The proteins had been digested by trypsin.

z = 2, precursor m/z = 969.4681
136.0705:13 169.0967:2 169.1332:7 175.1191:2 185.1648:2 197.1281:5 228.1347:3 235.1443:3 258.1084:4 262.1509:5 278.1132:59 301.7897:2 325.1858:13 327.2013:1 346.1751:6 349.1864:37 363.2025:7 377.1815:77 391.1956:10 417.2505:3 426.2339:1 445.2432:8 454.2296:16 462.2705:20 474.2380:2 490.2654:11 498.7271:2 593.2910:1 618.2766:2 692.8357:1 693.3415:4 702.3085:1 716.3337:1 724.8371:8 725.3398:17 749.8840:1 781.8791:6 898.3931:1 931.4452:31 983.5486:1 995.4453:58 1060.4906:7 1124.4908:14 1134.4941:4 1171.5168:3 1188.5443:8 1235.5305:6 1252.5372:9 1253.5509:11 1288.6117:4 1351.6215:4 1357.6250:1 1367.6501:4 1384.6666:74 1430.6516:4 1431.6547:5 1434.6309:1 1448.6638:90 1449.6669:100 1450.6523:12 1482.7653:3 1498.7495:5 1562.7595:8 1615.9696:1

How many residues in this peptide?
18 amino acid residues.

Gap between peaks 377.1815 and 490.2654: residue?
The step is 113.0839; leucine or isoleucine (L/I) has residue mass 113.0841 and matches it.

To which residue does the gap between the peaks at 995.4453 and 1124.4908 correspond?
Difference 129.0455, in line with glutamate (E) (residue mass 129.0426).

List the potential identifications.
  GGYVIPVQEPGM[Oxidation]TTTESR	99%

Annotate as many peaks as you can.
mz,ion
169.1332,PV-CO internal
175.1191,y1
197.1281,PV internal
228.1347,VQ internal
258.1084,QE internal
262.1509,y2
278.1132,b3
325.1858,PVQ internal
349.1864,a4
377.1815,b4
391.1956,y3
454.2296,PVQE internal
462.2705,a5
490.2654,b5
593.2910,y5
692.8357,y13-CH4SO^2+
724.8371,y13^2+
898.3931,y8
931.4452,y9-CH4SO
995.4453,y9
1060.4906,y10-CH4SO
1124.4908,y10
1188.5443,y11-CH4SO
1235.5305,y11-NH3
1252.5372,y11
1253.5509,y11 isotope
1351.6215,y12
1384.6666,y13-CH4SO
1430.6516,y13-H2O
1431.6547,y13-H2O isotope
1448.6638,y13
1449.6669,y13 isotope

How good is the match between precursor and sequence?
Computed m/z 969.4673, giving +0.8 ppm error.

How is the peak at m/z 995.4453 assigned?
m/z 995.4453 is identified as y9, representing the last 9 residues (PGMTTTESR), charge 1+.

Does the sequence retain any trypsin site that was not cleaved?
No.

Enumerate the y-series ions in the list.
y1, y2, y3, y5, y8, y9, y10, y11, y12 and y13.